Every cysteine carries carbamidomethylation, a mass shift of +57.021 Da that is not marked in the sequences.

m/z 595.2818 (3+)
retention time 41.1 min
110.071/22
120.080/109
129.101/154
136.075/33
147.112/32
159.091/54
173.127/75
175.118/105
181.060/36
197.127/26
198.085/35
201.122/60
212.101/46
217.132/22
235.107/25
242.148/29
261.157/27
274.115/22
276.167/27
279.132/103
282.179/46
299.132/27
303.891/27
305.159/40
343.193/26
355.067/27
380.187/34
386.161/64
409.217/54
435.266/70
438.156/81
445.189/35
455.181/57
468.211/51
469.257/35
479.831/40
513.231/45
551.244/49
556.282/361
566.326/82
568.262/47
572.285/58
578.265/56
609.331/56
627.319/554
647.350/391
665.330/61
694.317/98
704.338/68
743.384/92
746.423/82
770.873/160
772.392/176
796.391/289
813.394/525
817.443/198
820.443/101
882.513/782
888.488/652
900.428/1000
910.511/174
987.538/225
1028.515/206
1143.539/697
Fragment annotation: {"y1 +R": 175.118, "y3 +FF": 469.257, "y4 +S": 556.282, "y5 +A": 627.319, "y6 +W": 813.394, "y7 +S": 900.428, "y8 +K": 1028.515, "y9 +D": 1143.539, "y9^2": 572.285, "y11^2 +SV": 665.330, "y13^2 +PN": 770.873, "b4": 455.181, "y2-NH3": 305.159, "b4-NH3": 438.156, "PN internal": 212.101, "SF internal": 235.107, "SW internal": 274.115, "PNS internal": 299.132, "VDK internal": 343.193, "F immonium": 120.080, "W immonium": 159.091}
Proposed sequence: QDPNSVDKSWASFFR
Match confidence: 99%
Modified residues: none
Chemical formula: C80H114N22O25
Monoisotopic mass: 1782.8325 Da
Matched intensity: 47%
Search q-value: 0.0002
Stretches of unproven order: Q1-D2, P3-N4, S5-V6

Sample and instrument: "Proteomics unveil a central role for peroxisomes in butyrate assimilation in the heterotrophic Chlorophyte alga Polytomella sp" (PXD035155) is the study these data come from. The sample material stems from Polytomella sp. SAG 198.80. Digestion of the proteins employed trypsin. The instrument used was Q Exactive HF.